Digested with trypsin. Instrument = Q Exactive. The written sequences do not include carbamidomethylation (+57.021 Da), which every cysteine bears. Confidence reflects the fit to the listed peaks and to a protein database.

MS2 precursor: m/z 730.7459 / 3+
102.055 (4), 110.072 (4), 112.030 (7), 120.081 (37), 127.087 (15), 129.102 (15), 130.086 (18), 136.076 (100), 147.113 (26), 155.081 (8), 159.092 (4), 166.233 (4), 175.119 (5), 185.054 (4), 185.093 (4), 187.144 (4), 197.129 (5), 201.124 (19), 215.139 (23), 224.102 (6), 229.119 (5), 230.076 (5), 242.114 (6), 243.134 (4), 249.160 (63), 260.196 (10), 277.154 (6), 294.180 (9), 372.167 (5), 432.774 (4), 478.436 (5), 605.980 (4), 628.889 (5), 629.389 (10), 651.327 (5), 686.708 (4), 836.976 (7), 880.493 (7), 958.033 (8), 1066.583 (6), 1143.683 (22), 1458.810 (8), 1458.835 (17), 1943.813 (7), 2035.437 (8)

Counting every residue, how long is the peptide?
19 amino acid residues.

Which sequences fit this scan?
LYGPSTISDIPIRFEQLLK
Match probability: 0.99
Lower-ranked matches: nothing close

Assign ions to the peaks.
102.055 is imm(E), 120.081 is imm(F), 127.087 is int(GP-CO), 129.102 is y1-H2O, 130.086 is y1-NH3, 136.076 is imm(Y), 147.113 is y1, 155.081 is int(GP), 185.093 is int(PS), 187.144 is y3^2, 197.129 is int(TI-H2O), 201.124 is int(IS), 215.139 is int(TI), 224.102 is int(GPS-H2O), 229.119 is int(DI), 242.114 is int(GPS), 249.160 is a2, 260.196 is y2, 277.154 is b2, 628.889 is y10^2, 836.976 is y14^2, 880.493 is y15^2, 1143.683 is y9, 1458.835 is y12

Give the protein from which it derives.
ATPase AAA (TPE_0958, S6A898, Treponema pedis), residues 129 to 147.

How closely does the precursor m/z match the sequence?
theoretical_mz=730.7438; error=+2.9 ppm.

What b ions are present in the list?
b2.

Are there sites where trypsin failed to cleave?
1, on the C-terminal side of R13.